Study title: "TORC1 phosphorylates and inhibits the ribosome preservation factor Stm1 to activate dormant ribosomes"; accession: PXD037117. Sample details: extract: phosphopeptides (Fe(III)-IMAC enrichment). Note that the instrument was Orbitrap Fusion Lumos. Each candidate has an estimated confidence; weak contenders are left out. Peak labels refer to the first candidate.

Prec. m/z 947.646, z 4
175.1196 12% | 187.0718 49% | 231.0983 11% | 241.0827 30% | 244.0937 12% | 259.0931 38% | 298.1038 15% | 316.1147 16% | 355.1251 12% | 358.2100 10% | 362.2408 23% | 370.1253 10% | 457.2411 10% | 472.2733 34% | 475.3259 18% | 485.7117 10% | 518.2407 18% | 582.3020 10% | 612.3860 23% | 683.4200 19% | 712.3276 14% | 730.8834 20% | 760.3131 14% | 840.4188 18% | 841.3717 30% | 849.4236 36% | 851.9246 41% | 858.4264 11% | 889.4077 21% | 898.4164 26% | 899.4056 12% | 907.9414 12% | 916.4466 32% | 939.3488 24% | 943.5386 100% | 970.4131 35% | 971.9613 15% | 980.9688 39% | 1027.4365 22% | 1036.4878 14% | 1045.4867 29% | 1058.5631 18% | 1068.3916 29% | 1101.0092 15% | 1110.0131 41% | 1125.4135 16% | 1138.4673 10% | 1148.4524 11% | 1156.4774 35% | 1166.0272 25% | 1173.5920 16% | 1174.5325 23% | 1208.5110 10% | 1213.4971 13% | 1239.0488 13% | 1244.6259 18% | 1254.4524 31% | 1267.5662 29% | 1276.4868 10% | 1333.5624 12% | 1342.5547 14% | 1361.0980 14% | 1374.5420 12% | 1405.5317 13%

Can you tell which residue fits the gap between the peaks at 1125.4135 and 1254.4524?
The residue mass of glutamate (E) is 129.0426, which matches the gap of 129.0389.

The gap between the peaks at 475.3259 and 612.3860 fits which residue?
The spacing comes out at 137.0601. That corresponds to histidine (H), residue mass 137.0589.

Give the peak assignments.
[(362.2408, "y3"), (475.3259, "y4"), (612.3860, "y5"), (683.4200, "y6"), (943.5386, "y8"), (472.2733, "y8(2+)"), (1058.5631, "y9"), (1173.5920, "y10"), (1244.6259, "y11"), (851.9246, "y16(2+)"), (916.4466, "y17(2+)"), (980.9688, "y18(2+)"), (1045.4867, "y19(2+)"), (1110.0131, "y20(2+)"), (1174.5325, "y21(2+)"), (1239.0488, "y22(2+)"), (1267.5662, "y23(2+)"), (457.2411, "b4"), (939.3488, "b8"), (1068.3916, "b9"), (1125.4135, "b10"), (1254.4524, "b11"), (907.9414, "y17-17(2+)"), (971.9613, "y18-18(2+)"), (1036.4878, "y19-18(2+)"), (1101.0092, "y20-18(2+)"), (1166.0272, "y21-17(2+)"), (712.3276, "b7-98"), (841.3717, "b8-98"), (970.4131, "b9-98"), (485.7117, "b9-98(2+)"), (1027.4365, "b10-98"), (1156.4774, "b11-98"), (1213.4971, "b12-98"), (1342.5547, "b13-98"), (187.0718, "int EG"), (231.0983, "int EE-28"), (241.0827, "int EE-18"), (244.0937, "int GEG"), (259.0931, "int EE"), (298.1038, "int EEG-18"), (316.1147, "int EEG"), (582.3020, "int PYAHL")]

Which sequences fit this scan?
KAEQGS[+79.9663]EEEGEGEEEEEEGGESKADDPYAHLSKK (prob. 99%)

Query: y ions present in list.
y3, y4, y5, y6, y8, y9, y10, y11, y16, y17, y18, y19, y20, y21, y22 and y23.

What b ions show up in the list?
b4, b8, b9, b10 and b11.

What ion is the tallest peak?
You are looking at y8 at m/z 943.5386, which corresponds to the last 8 residues (PYAHLSKK), charge 1+.

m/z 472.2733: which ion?
The peak at m/z 472.2733 belongs to y8(2+), i.e. the last 8 residues (PYAHLSKK), charge 2+.